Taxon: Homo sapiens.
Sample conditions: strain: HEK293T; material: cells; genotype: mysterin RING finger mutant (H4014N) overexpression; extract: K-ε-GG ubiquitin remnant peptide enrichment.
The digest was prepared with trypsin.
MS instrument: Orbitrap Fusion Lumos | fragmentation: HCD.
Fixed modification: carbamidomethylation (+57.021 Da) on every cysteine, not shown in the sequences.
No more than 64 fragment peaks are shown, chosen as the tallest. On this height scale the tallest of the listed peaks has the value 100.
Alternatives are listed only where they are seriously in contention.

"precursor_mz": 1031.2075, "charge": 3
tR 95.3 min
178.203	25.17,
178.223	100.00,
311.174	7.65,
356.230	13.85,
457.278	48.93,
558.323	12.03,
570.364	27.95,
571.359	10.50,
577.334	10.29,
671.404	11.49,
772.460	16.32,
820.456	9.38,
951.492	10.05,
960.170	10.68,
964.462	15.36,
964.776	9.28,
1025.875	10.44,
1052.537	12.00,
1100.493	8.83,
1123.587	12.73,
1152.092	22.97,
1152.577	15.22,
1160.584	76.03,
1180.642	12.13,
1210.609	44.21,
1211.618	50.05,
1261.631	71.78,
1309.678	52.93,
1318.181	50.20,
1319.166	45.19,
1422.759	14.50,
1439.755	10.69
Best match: TLK[+114.0429]LTTPTYGDLNHLVSATMSGVTTSLR
Confidence: fairly confident
Other contenders: nothing close
Modified residues: a diglycine remnant of ubiquitin on K3 | Molecular formula: C133H223N37O45S | Explained intensity: 67% | Bonds covered: 12 of 27 | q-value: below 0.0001 | Protein: Tubulin beta-6 chain (TUBB6, Q9BUF5) | Species: Homo sapiens | Order not shown by the fragments: T1-K3, P7-H14, S21-V23, T24-R28
Interpreted peaks: int. LK[+114.0429] = 356.230, b3 = 457.278, int. K[+114.0429]LTT = 558.323, b4 = 570.364, y5 = 577.334, b5 = 671.404, b6 = 772.460, y8 = 820.456, y9 = 951.492, y10 = 1052.537, y11 = 1123.587, y22-NH3^2 = 1152.092, y22^2 = 1160.584, y12 = 1210.609, y12+i = 1211.618, y24^2 = 1261.631, y13 = 1309.678, y25^2 = 1318.181, y14 = 1422.759